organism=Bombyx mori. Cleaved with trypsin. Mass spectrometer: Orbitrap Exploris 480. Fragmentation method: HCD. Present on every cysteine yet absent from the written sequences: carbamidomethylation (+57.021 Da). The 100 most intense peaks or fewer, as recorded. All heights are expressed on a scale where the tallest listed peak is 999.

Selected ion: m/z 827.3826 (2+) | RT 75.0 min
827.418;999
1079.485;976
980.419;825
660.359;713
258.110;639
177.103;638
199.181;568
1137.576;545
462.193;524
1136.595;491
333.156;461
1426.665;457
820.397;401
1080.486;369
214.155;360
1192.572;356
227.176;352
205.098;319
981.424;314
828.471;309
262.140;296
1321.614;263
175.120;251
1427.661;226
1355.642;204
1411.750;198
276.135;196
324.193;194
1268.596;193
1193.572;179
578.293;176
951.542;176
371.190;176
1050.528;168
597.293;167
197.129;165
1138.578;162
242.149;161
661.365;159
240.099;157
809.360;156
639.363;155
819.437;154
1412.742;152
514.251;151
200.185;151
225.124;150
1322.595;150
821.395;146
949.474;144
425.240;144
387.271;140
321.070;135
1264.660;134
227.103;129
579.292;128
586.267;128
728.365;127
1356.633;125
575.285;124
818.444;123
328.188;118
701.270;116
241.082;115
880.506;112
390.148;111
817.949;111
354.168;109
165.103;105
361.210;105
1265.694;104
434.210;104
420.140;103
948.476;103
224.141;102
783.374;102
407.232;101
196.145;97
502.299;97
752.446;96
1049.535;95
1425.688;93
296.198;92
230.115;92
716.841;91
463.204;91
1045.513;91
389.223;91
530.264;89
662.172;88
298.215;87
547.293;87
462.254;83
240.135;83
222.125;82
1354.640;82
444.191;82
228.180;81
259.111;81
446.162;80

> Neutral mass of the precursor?
Evaluating 2 × (m/z − 1.00728) gives 1652.751 Da.

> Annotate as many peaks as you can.
177.103  a2
205.098  b2
262.140  y2
333.156  b3
361.210  y3
371.190  internal QEI
420.140  internal VCC
444.191  b4-H2O
462.193  b4
462.254  y4
514.251  internal PTTVD
575.285  b5
660.359  y6
661.365  y6 13C
820.397  y7
821.395  y7 13C
980.419  y8
981.424  y8 13C
1079.485  y9
1080.486  y9 13C
1192.572  y10
1193.572  y10 13C
1321.614  y11

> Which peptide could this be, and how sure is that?
GFQEIVCCPTTVDK
Probability correct: 99%
Also possible: none found

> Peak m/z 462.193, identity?
m/z: 462.193 | Ion: b4 | Description: the first 4 residues (GFQE), charge 1+

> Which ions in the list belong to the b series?
b2, b3, b4 and b5.

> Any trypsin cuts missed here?
None present.

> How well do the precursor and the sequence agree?
-1.9 ppm, based on a calculated m/z of 827.3842.